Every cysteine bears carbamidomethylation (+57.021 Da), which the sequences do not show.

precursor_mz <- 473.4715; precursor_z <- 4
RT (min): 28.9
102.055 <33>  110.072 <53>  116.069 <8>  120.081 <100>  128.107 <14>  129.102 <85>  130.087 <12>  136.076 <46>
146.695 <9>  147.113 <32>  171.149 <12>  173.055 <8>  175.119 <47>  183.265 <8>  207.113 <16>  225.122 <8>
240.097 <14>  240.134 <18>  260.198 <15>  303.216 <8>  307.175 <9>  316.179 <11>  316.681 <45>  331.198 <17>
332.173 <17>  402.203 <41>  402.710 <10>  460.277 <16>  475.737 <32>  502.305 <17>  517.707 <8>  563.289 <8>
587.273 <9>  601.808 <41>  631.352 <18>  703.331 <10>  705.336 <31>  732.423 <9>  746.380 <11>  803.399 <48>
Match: PPHYEETSFGDEAQKR
How sure: 99%
Formula: C82H119N23O29
Calculated mass: 1889.8544 Da
Bond coverage: 8 of 15
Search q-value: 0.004
Source protein: Solute carrier family 12 member 1 (SLC12A1, Q13621)
Organism: Homo sapiens
Precursor neutral mass: 1889.857 Da
Labelled peaks: 175.119: y1; 303.216: y2; 502.305: y4; 631.352: y5; 316.179: y5 2+; 746.380: y6; 803.399: y7; 402.203: y7 2+; 475.737: y8 2+; 332.173: b3; 307.175: y5-H2O 2+; 173.055: GD internal; 102.055: immonium E; 110.072: immonium H; 120.081: immonium F; 136.076: immonium Y

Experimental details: Sampled organism(s): Homo sapiens. Biopsies homogenised in RIPA with inhibitors; pools of five per outcome separated by SDS-PAGE, lanes cut into horizontal slices, in-gel reduction, alkylation and trypsin digestion; nano-UHPLC-MS/MS on Q Exactive HF, label-free. Sample details: run type: fraction series; material: kidney cortex biopsy, pooled; fraction: gel slice 06. Proteins were cut into peptides with trypsin. Acquired on Q Exactive HF.